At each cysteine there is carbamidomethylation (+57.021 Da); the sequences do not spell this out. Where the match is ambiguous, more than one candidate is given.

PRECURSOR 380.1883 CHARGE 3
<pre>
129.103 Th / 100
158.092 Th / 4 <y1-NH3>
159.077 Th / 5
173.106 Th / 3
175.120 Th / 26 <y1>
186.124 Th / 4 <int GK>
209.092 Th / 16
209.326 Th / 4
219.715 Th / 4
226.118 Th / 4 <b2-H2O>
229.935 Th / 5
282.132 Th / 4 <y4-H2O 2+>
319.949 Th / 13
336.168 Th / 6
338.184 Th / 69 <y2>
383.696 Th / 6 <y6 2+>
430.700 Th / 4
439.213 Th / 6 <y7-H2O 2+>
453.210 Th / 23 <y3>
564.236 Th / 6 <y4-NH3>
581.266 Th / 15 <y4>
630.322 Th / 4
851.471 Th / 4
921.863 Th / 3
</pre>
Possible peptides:
  DKEGKQDYR | 0.98
Mods: none | Mass error: +1.4 ppm | Intensity explained: 49% | Bonds covered: 5 of 8 | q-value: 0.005 | Protein: Glutamyl-tRNA(Gln) amidotransferase subunit B, mitochondrial (GATB, O75879) | Residues the ladder does not order: D1-E3, G4-K5

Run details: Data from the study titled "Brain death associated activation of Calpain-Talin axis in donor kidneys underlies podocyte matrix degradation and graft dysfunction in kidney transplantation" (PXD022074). Sample organism: Homo sapiens. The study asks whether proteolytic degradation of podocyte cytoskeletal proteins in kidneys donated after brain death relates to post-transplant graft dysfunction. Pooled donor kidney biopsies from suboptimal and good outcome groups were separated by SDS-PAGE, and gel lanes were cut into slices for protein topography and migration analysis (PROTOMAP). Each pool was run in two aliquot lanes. The sample: run type: fraction series; material: kidney cortex biopsy, pooled; fraction: gel slice 13. The digest was prepared with trypsin. Recorded on Q Exactive HF.